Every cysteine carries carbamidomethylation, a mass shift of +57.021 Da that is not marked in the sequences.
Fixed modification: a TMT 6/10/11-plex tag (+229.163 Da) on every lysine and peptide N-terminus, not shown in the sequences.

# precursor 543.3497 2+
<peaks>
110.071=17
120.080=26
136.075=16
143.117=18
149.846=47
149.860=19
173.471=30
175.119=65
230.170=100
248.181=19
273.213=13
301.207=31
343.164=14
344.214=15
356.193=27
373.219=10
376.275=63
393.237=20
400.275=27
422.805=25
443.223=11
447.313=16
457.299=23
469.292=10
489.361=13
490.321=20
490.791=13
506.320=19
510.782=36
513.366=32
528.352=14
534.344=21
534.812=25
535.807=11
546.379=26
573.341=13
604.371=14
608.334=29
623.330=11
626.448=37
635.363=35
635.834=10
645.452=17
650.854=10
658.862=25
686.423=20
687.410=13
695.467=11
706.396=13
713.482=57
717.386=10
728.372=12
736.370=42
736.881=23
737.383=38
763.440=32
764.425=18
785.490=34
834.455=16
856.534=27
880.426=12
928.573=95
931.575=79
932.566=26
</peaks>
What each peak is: 175.119: y1, 373.219: y3, 573.341: y5, 686.423: y6, 785.490: y7, 301.207: b1, 400.275: b2, 513.366: b3, 626.448: b4, 713.482: b5, 356.193: y3-NH3, 443.223: y4-NH3, 695.467: b5-H2O, 273.213: a1, 534.344: p-H2O(2+), 230.170: cleaved tag
Ranking:
- AVILSPTR (99%)
Calculated monoisotopic mass: 1084.6807 Da
Precursor mass error: +3.8 ppm
Intensity explained: 31%
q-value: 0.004
Taxon: Chlamydomonas reinhardtii
Measured neutral mass: 1084.685 Da

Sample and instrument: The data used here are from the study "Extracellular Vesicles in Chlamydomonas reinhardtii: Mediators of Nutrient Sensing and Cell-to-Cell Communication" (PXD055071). The specimen is from Chlamydomonas reinhardtii. The digest was prepared with trypsin. The instrument was Orbitrap Fusion, and the fragmentation method was HCD.